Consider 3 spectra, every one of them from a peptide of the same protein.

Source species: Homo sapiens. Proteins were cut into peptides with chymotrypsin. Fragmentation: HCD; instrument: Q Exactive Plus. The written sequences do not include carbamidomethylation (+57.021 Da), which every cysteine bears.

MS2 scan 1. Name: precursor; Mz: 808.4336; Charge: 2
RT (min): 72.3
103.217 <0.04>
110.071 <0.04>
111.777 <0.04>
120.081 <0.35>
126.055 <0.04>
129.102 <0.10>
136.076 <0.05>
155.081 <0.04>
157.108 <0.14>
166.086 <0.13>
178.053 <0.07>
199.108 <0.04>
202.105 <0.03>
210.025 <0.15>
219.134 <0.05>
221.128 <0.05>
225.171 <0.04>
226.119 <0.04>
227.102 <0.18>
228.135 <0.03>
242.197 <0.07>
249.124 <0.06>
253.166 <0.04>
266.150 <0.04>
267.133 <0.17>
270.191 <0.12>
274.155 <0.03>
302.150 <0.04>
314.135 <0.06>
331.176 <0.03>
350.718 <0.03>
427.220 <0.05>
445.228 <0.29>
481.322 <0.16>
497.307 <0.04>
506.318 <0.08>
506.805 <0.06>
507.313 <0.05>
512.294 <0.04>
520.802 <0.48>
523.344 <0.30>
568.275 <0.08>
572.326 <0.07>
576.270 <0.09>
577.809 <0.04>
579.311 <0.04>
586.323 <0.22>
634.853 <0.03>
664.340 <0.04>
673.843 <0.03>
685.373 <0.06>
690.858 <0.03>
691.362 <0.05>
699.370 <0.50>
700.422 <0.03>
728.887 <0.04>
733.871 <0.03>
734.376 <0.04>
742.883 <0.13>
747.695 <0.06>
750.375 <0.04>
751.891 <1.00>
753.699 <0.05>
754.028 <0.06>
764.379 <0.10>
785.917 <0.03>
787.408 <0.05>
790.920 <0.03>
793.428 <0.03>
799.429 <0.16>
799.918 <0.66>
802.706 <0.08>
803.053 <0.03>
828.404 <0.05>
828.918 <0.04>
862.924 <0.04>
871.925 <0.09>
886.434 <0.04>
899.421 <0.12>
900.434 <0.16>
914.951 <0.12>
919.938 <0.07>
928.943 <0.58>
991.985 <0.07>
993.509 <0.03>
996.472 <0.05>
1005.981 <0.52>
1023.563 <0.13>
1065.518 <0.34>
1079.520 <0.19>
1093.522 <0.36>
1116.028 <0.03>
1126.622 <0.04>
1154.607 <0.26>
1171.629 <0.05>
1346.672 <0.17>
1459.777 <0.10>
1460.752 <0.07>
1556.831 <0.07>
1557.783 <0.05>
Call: RLPRPPPPEMPESL (99%)
Assigned peaks: 799.918 [precursor-NH3²⁺], 699.370 [b12²⁺], 520.802 [b9²⁺], 1093.522 [y10], 523.344 [b4], 445.228 [y4], 1154.607 [b10-NH3], 586.323 [b10²⁺], 227.102 [PE internal], 1346.672 [y12], 799.429 [precursor-H2O²⁺], 1023.563 [b9-NH3], 742.883 [b13²⁺], 270.191 [b2], 899.421 [y8], 1459.777 [y13], 576.270 [y5], 506.318 [b4-NH3], 242.197 [a2], 314.135 [PES internal], 1171.629 [b10], 219.134 [y2], 996.472 [y9], 691.362 [b12-NH3²⁺ M+1], 427.220 [y4-H2O], 199.108 [PE-CO internal], 512.294 [b9-NH3²⁺], 577.809 [b10-NH3²⁺], 253.166 [b2-NH3], 734.376 [b13-NH3²⁺], 634.853 [b11²⁺], 690.858 [b12-NH3²⁺], 673.843 [y12²⁺], 700.422 [b6-NH3], 733.871 [b13-H2O²⁺]

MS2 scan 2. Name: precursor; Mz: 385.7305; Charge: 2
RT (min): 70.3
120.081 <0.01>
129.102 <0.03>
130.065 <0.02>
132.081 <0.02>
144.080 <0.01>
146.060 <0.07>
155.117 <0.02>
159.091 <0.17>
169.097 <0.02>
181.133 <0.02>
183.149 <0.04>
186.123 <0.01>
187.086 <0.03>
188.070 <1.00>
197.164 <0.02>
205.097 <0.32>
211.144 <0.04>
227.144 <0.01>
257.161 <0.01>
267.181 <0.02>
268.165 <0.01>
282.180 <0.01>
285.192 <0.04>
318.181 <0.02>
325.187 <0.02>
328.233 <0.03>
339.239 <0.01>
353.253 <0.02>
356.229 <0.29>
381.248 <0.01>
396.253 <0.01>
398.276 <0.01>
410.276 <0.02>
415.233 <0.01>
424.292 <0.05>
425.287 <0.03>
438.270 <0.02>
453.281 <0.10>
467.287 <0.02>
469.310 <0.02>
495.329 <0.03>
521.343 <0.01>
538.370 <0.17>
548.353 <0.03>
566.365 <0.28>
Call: KGVAPLW (99%)
Assigned peaks: 205.097 [y1], 356.229 [b4], 566.365 [b6], 159.091 [imm. W], 538.370 [a6], 453.281 [b5], 183.149 [PL-CO internal], 285.192 [b3], 211.144 [PL internal], 187.086 [y1-H2O], 548.353 [b6-H2O], 425.287 [a5], 328.233 [a4], 318.181 [y2], 267.181 [b3-H2O], 169.097 [b2-NH3], 325.187 [GVAP internal], 282.180 [APL internal], 268.165 [b3-NH3], 381.248 [VAPL internal], 415.233 [y3], 227.144 [b5²⁺], 186.123 [b2]

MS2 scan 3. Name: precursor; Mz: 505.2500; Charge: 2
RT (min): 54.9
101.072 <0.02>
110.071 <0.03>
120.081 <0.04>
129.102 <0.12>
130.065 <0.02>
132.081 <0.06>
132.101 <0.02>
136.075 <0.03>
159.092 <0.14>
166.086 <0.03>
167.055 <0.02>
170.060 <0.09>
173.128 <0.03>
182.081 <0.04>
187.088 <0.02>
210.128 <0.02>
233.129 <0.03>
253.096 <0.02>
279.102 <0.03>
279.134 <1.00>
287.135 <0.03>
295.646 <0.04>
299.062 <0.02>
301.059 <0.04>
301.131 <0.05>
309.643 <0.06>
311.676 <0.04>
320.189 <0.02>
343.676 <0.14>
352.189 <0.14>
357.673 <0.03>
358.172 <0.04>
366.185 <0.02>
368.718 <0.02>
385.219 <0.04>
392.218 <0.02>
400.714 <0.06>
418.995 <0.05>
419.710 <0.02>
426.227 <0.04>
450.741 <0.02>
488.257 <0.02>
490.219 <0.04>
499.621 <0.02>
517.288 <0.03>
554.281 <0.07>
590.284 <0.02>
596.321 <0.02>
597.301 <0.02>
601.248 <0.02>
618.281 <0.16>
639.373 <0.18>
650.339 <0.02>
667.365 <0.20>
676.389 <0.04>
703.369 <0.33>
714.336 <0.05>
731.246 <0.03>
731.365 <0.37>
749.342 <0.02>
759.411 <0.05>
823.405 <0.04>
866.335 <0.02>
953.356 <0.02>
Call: WM(+15.99)RQIPY (99%)
Assigned peaks: 279.134 [y2], 731.365 [b5], 703.369 [a5], 667.365 [b5-CH4SO], 618.281 [b4], 159.092 [imm. W], 554.281 [b4-CH4SO], 309.643 [b4²⁺], 301.131 [b4-NH3²⁺], 759.411 [y6-CH4SO], 714.336 [b5-NH3], 426.227 [b3-CH4SO], 182.081 [y1], 823.405 [y6], 490.219 [b3], 136.075 [imm. Y], 357.673 [b5-NH3²⁺], 601.248 [b4-NH3], 366.185 [b5²⁺], 590.284 [a4], 101.072 [imm. Q], 392.218 [y3]

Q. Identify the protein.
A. Solute carrier family 25 member 3 (SLC25A3, Q00325).

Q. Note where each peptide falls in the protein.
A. KGVAPLW (218-224), WMRQIPY (224-230), RLPRPPPPEMPESL (341-354).

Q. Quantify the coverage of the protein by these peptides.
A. Coverage: 27 of 362 residues, 7%.